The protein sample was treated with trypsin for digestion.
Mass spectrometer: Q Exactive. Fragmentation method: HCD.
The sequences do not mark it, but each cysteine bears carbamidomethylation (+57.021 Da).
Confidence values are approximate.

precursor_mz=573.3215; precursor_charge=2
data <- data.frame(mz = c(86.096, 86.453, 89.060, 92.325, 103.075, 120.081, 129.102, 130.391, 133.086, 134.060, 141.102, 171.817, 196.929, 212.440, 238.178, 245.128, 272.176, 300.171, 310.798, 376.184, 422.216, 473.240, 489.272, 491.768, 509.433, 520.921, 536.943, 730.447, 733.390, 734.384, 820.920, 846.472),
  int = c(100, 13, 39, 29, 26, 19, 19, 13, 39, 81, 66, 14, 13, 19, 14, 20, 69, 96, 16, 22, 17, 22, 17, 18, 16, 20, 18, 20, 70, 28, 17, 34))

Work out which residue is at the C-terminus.
K (lysine).

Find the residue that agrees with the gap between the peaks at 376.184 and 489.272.
The residue matching the gap of 113.088 is leucine or isoleucine (L/I), residue mass 113.084.

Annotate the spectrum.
[(376.184, "y3"), (489.272, "y4"), (733.390, "y6"), (846.472, "y7"), (300.171, "b2"), (129.102, "y1-H2O"), (272.176, "a2"), (245.128, "internal-PF"), (473.240, "internal-PFLD"), (86.096, "L/I immonium"), (120.081, "F immonium")]

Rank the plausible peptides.
#1 IWIPFLDNK | 99%

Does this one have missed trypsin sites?
None present.